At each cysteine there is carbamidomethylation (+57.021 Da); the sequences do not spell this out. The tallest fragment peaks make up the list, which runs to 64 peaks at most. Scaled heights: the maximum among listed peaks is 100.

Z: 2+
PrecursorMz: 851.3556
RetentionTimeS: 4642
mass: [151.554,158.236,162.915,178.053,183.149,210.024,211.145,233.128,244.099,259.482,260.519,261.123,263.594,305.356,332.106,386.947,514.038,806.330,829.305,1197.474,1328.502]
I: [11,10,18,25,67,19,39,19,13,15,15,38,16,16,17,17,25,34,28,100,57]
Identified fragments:
* 806.330 = y7
* 1197.474 = y10 +FED
* 1328.502 = y11 +M
* 261.123 = b2 +YP
* 233.128 = a2
* 183.149 = internal-PL-CO
* 211.145 = internal-PL
What it could be:
#1 YPLMFEDEENGRDS 90%
Mods: none; Molecular formula: C72H104N18O28S; Matched intensity: 59%; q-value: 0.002; Precursor neutral mass: 1700.697 Da; Termini: one end was not made by the enzyme

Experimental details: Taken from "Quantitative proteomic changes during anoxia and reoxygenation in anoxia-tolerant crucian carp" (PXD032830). The enzyme used for digestion was trypsin. Spectra from Q Exactive.